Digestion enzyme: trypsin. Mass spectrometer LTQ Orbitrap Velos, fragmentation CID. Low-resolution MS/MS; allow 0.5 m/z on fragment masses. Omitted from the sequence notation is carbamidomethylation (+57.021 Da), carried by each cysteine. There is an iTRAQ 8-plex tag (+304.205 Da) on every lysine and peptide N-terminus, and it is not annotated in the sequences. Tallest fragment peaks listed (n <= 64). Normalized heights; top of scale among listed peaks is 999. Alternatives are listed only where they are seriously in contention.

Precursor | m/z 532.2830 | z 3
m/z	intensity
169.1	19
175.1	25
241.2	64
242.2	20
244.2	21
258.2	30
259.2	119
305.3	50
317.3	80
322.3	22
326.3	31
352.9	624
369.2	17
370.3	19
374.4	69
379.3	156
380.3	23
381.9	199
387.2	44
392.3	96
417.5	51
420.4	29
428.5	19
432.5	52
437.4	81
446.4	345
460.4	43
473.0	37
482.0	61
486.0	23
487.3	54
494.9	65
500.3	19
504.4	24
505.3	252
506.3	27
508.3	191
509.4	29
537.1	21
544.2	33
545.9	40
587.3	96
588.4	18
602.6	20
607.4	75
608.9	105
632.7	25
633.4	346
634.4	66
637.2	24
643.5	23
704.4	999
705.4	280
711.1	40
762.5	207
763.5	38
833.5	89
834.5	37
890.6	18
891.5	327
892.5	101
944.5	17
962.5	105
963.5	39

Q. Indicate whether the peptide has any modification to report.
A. Modifications to report: none.

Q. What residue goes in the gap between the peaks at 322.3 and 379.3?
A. Gap: 57.0 | Match: glycine (G) | Residue mass: 57.0

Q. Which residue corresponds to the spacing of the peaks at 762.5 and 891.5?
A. The two peaks differ by 129.0; this matches glutamate (E), residue mass 129.0.

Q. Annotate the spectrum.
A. y1 at 175.1, y2 at 322.3, y6^2 at 352.9, y3 at 379.3, y3 isotope at 380.3, b4^2 at 381.9, b1 at 392.3, y7^2 at 417.5, b5-H2O^2 at 437.4, b5^2 at 446.4, y8^2 at 482.0, b2-H2O at 487.3, b6^2 at 494.9, b2 at 505.3, b2 isotope at 506.3, y4 at 508.3, y4 isotope at 509.4, y9^2 at 545.9, y5 at 607.4, b8^2 at 608.9, b3 at 633.4, b3 isotope at 634.4, y6 at 704.4, y6 isotope at 705.4, b10^2 at 711.1, b4 at 762.5, b4 isotope at 763.5, y7 at 833.5, y7 isotope at 834.5, b5 at 891.5, b5 isotope at 892.5, y8 at 962.5, y8 isotope at 963.5

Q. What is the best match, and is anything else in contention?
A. SLQEEPVEGFR, 0.99

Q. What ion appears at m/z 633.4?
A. m/z 633.4 is assigned as b3, that is, the first 3 residues (SLQ), charge 1+.